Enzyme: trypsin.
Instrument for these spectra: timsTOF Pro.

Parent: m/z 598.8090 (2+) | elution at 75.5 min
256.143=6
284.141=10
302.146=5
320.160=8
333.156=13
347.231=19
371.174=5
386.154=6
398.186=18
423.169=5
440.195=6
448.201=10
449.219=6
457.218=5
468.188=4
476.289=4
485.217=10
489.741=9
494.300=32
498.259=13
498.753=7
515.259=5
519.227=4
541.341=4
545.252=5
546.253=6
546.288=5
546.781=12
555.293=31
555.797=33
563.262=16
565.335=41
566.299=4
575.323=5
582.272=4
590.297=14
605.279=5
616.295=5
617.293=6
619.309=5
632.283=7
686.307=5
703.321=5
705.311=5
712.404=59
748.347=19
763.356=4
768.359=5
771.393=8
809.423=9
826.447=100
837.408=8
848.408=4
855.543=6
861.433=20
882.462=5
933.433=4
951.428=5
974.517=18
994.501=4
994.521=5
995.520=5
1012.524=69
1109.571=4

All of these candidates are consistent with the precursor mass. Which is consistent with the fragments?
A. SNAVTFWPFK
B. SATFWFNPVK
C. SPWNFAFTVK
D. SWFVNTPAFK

SPWNFAFTVK, candidate C. Match counts for b and y ions: 3 for A, 3 for B, 13 for C and 2 for D.

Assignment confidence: near certain, 99%
Annotated peaks: y3 347.23, y4 494.30, y5 565.34, y6 712.40, y7 826.45, y8 1012.52, y9 1109.57, y9^2+ 555.29, b3 371.17, b4 485.22, b5 632.28, b6 703.32, b8 951.43, y4-H2O 476.29, y7-NH3 809.42, y8-H2O 994.52, y8-NH3^2+ 498.26, y9-H2O^2+ 546.29, y9-NH3^2+ 546.78, b4-NH3 468.19, b8-H2O 933.43, a4 457.22, parent-NH3^2+ 590.30, PW-CO internal 256.14, PW internal 284.14, AFT internal 320.16, NFA internal 333.16, PWN internal 398.19, WNF internal 448.20, PWNF internal 545.25, PWNFAF internal 763.36, y9^2+ 13C 555.80, y8-H2O 13C 995.52